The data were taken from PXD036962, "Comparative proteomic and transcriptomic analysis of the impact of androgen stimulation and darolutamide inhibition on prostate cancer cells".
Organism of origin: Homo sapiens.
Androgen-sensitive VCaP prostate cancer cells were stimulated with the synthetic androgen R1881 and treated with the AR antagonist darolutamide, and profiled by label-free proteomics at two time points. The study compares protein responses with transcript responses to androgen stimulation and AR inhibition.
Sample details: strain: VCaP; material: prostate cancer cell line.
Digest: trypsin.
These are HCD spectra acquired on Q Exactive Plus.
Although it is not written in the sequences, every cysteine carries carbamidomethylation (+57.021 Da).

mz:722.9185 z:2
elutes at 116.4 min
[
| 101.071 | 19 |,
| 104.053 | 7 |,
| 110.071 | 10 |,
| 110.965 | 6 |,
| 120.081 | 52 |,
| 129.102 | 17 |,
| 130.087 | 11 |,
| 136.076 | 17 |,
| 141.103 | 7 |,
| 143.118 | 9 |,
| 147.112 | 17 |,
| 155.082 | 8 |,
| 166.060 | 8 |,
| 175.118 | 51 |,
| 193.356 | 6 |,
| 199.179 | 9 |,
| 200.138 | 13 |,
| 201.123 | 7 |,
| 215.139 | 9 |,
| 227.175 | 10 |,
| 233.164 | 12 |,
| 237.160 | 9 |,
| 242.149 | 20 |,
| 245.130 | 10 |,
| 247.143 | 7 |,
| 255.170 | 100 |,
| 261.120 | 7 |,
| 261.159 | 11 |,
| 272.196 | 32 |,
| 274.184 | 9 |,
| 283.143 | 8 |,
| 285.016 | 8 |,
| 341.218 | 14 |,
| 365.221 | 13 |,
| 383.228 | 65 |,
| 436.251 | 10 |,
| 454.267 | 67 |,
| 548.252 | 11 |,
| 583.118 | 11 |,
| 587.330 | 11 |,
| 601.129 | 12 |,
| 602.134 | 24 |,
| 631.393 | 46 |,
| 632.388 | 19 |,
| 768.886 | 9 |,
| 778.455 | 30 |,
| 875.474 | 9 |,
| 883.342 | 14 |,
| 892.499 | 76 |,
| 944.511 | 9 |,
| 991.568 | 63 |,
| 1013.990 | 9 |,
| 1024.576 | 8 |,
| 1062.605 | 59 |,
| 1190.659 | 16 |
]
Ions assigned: 175.118: y1+ +R, 274.184: y2+ +V, 631.393: y5+ +PFL, 778.455: y6+ +F, 892.499: y7+ +N, 991.568: y8+ +V, 1062.605: y9+ +A, 1190.659: y10+ +Q, 255.170: b2+ +(+27.99)-IL, 383.228: b3+ +Q, 454.267: b4+ +A, 875.474: y7-NH3+, 587.330: y10-NH3++, 237.160: b2-H2O+, 365.221: b3-H2O+, 436.251: b4-H2O+, 227.175: a2+, 233.164: internal FL-CO, 242.149: internal LQ, 261.159: internal FL, 101.071: Imm-Q, 120.081: Imm-F
Top candidate: (+27.99)-ILQAVNFPFLVR, probability 0.85
Formula: C70H109N17O16; Calculated mass: 1443.8238 Da; Bond coverage: 8 of 11; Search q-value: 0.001; Protein: cAMP-dependent protein kinase catalytic subunit beta (PRKACB, P22694); Position in protein: 95-106